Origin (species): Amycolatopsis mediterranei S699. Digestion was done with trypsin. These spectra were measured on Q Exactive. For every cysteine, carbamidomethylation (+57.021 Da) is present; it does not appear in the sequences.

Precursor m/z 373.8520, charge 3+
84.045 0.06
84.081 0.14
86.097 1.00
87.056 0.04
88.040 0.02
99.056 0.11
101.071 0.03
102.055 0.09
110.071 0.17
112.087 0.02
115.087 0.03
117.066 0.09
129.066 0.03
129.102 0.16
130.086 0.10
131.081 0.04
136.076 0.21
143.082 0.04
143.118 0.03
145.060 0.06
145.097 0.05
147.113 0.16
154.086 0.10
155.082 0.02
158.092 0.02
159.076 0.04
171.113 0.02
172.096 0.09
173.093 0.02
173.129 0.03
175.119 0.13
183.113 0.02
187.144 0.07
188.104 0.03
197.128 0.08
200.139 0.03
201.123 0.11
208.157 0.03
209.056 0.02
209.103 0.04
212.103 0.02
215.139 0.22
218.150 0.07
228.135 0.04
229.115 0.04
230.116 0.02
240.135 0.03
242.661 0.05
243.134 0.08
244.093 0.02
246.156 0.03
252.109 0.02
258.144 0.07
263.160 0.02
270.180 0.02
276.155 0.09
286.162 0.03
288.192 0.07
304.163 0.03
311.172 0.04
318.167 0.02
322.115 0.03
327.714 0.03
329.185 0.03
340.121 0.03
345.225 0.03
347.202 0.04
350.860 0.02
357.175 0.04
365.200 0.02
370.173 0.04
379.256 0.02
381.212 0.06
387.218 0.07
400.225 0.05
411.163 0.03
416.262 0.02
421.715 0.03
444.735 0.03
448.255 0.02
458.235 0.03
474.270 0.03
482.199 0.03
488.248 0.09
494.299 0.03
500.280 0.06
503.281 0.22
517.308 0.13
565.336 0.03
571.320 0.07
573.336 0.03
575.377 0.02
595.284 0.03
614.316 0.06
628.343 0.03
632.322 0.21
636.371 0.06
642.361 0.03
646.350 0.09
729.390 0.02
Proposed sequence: GSSDHAALYAK [0.99]
Modified residues: none
Calculated mass: 1118.5356 Da
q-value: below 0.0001
Source protein: Glucosamine-6-phosphate deaminase (RAM_44060, A0A9R0UDT2)
Location: 52-62
Taxon: Amycolatopsis mediterranei
Fragment annotation:
mz,ion
84.08,imm. K-NH3
86.10,imm. L/I
88.04,imm. D
110.07,imm. H
117.07,a2
129.10,y1-H2O
130.09,y1-NH3
136.08,imm. Y
145.06,b2
147.11,y1
200.14,y2-H2O
201.12,y2-NH3
218.15,y2
370.17,b8++
381.21,y3
387.22,y7++
411.16,internal-SDHA
444.74,y8++
488.25,y9++
494.30,y4
565.34,y5
636.37,y6